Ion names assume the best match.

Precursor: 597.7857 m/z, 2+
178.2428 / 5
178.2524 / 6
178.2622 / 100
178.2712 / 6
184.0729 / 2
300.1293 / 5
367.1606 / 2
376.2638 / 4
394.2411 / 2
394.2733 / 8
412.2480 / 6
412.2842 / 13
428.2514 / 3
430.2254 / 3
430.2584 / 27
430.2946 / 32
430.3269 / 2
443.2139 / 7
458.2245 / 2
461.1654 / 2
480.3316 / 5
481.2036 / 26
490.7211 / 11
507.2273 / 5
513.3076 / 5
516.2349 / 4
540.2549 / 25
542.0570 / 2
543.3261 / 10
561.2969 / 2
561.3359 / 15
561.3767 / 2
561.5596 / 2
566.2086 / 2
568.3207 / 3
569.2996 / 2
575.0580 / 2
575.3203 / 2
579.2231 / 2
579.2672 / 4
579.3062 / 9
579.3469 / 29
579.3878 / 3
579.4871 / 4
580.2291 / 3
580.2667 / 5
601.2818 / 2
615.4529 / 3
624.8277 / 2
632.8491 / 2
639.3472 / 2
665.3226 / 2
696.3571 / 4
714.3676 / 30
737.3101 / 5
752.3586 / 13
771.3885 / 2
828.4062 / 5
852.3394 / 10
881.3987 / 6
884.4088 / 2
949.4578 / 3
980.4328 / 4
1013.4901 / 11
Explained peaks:
m/z 367.1606: y3 +NAY
m/z 481.2036: y5 +GG
m/z 665.3226: y7 +AI
m/z 752.3586: y8 +S
m/z 881.3987: y9 +E
m/z 443.2139: b4
m/z 601.2818: b6 +SA
m/z 714.3676: b7 +I
m/z 771.3885: b8 +G
m/z 828.4062: b9 +G
m/z 1013.4901: b11 +NA
m/z 696.3571: b7-H2O
m/z 300.1293: internal GGNA
Sequences that fit: {"EAIESAIGGNAY": "confident, 99%"}
PTMs: none
Chemical formula: C51H79N13O20
Monoisotopic mass: 1193.5564 Da
Mass error: +0.3 ppm
Matched intensity: 22%
Bond coverage: 8 of 11
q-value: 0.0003
Protein: Dynein light chain Tctex-type 1 (DYNLT1, P63172)
Residues: 23-34
Species: Homo sapiens
Stretches of unproven order: E1-I3, N10-A11

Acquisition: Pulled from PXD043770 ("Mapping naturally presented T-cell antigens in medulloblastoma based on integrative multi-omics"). This sample is of Homo sapiens origin. Experimental condition: material: brain tumor tissue; clinical group: medulloblastoma; extract: HLA class I immunoprecipitation (W6/32). Sample preparation did not include digestion with a protease. Spectra from Orbitrap Fusion Lumos, fragmentation method CID.